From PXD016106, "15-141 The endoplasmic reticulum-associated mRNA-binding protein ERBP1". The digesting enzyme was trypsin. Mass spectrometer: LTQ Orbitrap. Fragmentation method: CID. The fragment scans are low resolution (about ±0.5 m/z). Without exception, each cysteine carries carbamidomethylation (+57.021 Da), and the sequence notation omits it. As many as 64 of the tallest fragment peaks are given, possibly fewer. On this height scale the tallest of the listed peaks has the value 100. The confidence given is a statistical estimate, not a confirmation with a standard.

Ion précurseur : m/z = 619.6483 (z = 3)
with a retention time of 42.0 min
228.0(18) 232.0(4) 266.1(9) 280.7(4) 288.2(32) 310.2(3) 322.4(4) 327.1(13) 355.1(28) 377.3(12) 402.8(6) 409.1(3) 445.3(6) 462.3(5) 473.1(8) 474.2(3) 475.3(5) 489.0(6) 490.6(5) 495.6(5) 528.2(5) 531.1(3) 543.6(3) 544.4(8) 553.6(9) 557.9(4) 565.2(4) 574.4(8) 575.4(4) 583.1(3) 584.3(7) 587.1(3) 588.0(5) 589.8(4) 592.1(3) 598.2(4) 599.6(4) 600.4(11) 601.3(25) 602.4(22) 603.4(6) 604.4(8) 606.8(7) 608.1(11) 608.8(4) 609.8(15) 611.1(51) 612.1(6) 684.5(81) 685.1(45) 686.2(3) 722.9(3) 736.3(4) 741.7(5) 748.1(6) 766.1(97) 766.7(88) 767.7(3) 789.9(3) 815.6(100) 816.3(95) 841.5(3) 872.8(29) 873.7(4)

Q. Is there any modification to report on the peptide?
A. None to report.

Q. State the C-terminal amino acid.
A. R, that is, arginine.

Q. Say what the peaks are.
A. 228.0 (b2) | 327.1 (b3) | 544.4 (y10-H2O^2+ or y14^3+) | 553.6 (y10^2+) | 611.1 (y11^2+) | 684.5 (y12^2+) | 766.1 (y13^2+) | 815.6 (y14^2+) | 872.8 (y15^2+)

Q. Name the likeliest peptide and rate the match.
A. INVYFDEATGGRYVPR
Conf.: 0.99